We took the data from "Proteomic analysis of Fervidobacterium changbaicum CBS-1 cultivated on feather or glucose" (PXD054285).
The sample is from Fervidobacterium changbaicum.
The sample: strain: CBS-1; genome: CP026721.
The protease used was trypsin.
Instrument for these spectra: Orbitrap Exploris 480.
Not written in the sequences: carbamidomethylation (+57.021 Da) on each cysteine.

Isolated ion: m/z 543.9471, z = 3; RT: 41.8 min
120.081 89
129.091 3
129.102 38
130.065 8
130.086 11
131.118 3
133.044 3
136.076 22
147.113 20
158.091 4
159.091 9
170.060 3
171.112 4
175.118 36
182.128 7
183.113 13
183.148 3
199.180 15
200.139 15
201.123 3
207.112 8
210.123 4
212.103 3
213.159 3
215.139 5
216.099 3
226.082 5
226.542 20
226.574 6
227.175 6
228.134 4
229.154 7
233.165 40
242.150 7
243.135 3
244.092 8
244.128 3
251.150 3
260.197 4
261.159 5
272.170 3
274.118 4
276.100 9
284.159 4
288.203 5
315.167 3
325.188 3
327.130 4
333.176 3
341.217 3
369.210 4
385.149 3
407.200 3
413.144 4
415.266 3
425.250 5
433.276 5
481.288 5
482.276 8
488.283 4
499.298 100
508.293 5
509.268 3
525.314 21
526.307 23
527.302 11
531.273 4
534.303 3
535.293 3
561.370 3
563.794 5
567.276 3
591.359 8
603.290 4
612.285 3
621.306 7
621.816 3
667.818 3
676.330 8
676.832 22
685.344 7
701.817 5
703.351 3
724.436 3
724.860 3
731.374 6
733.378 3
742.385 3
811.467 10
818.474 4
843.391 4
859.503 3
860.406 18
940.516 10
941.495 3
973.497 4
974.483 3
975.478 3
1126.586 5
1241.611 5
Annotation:
  147.11 y1 +K
  433.28 y4 +ASK
  561.37 y5 +K
  724.44 y6 +Y
  811.47 y7 +S
  940.52 y8 +E
  1126.59 y9 +W
  563.79 y9(2+)
  1241.61 y10 +D
  621.31 y10(2+)
  685.34 y11(2+) +Q
  261.16 b2 +FL
  129.10 y1-H2O
  130.09 y1-NH3
  415.27 y4-H2O
  676.33 y11-H2O(2+)
  676.83 y11-NH3(2+)
  733.38 y12-NH3(2+)
  233.17 a2
  120.08 imm(F)
  136.08 imm(Y)
  159.09 imm(W)
Candidate: FLQDWESYKASKK
Estimated probability: 99%
Elemental formula: C76H112N18O22
Calculated monoisotopic mass: 1628.8199 Da
Mass error: -0.2 ppm
Intensity explained: 38%
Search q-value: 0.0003
Order not fixed by the main ion series: F1-L2, A10-K12